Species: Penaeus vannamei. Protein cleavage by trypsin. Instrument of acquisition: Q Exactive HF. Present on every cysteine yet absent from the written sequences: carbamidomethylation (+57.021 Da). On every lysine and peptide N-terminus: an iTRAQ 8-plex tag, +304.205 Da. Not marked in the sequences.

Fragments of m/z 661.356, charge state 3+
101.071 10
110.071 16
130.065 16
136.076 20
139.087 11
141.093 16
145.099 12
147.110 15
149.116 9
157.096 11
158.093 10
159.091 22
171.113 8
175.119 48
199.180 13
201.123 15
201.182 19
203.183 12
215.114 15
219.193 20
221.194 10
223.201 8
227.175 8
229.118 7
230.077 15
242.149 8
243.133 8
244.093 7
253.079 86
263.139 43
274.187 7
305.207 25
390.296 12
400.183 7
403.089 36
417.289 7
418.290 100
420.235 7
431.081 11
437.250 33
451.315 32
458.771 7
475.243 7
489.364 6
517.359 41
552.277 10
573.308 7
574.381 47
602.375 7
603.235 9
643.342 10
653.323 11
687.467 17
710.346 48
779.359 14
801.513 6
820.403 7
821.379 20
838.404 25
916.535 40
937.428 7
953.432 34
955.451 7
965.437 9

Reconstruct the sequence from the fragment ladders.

Given a precursor m/z of 661.356 and a charge of 3+, the neutral mass equals 1981.046 Da.

y-ion ladder, read starting at the C-terminus, from H2O plus a proton (19.018):
y1 175.119: +156.101 = R
y2 274.187: +99.068 = V
y3 437.250: +163.063 = Y
y5 653.323: +216.073 = a gap, perhaps D + T, or E + S
y6 710.346: +57.023 = G
y7 838.404: +128.058 = Q
y8 953.432: +115.028 = D
From the final y ion to the full peptide (MH+): 1028.62 = an unresolved gap

With a proton (1.007) as the starting point, the b ladder from the N-terminus reads:
b1 418.290: +417.283 = L/I with the terminal +304.21
b2 517.359: +99.069 = V
b3 574.381: +57.022 = G
b4 687.467: +113.086 = L/I
b5 801.513: +114.046 = N
b6 916.535: +115.022 = D

b 916.535 plus y 953.432 differs from the neutral mass plus two protons by 113.09 = L/I

Reading, N- to C-terminus: LVGLNDLDQG[216.073 Da]YVR (unresolved stretches are given as masses). I and L are not distinguished.

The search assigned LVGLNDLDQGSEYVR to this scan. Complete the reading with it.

Gap 216.073 -> SE (216.075)
Whole peptide: calculated 1981.042 Da, measured 1981.046.

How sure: very strong
Fragment annotation: y1 +R = 175.12; y2 +V = 274.19; y3 +Y = 437.25; y5 +SE = 653.32; y6 +G = 710.35; y7 +Q = 838.40; y8 +D = 953.43; b1 +L = 418.29; b2 +V = 517.36; b3 +G = 574.38; b4 +L = 687.47; b5 +N = 801.51; b6 +D = 916.54; y1-NH3 = 158.09; y7-H2O = 820.40; y7-NH3 = 821.38; a1 = 390.30; a2 = 489.36; internal-VG = 157.10; internal-GL = 171.11; internal-DL-CO = 201.12; internal-DL = 229.12; internal-ND = 230.08; internal-DQ = 244.09; internal-YV = 263.14; internal-GLND = 400.18; imm Q = 101.07; imm Y = 136.08